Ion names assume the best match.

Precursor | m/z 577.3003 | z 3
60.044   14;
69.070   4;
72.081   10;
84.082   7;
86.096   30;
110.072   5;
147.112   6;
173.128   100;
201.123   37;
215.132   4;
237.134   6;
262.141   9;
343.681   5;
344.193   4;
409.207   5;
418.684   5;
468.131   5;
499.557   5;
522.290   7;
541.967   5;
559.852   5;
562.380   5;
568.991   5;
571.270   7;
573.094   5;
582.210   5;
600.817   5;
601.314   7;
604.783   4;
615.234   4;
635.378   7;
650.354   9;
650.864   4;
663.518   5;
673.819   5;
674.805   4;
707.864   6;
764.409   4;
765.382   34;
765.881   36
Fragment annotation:
60.044	a_1
72.081	Imm-V
84.082	Imm-K-NH3
86.096	Imm-L/I
110.072	Imm-H
147.112	y_1
173.128	a_2
201.123	b_2
237.134	internal VH
262.141	y_2
409.207	y_3
522.290	y_4
600.817	y_10^2
601.314	y_10^2 iso1
604.783	b_11^2
635.378	y_5
650.354	y_11^2
707.864	y_12^2
764.409	y_6
765.382	y_13^2
765.881	y_13^2 iso1
Proposed sequence: SIDDVHDALEIIFDK
Assignment confidence: very likely, 90%
Modifications: none
Calculated monoisotopic mass: 1728.8570 Da
Backbone bonds with an ion: 10 of 14
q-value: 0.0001
Species: Haloferax mediterranei
Residues whose order the peaks leave open: S1-I2, H6-L9

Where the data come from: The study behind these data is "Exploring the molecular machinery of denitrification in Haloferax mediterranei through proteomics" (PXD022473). Source organism: Haloferax mediterranei ATCC 33500. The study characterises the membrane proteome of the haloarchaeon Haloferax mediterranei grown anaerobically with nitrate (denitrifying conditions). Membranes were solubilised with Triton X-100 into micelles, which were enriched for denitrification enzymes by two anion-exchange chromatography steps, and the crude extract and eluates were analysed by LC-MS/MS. The sample: strain: R-4 (ATCC 33500); material: membrane fraction (detergent micelles); genotype: wild type; treatment: anaerobic with 50 mM nitrate (denitrifying); time: 6 days anaerobic incubation; medium: 20% salt water with 0.5% yeast extract; extract: Triton X-100 solubilised membrane proteins; method: reversed-phase peptide LC, positive ESI QTOF, Auto MS/MS. Proteins were digested with trypsin. Acquired with CID fragmentation.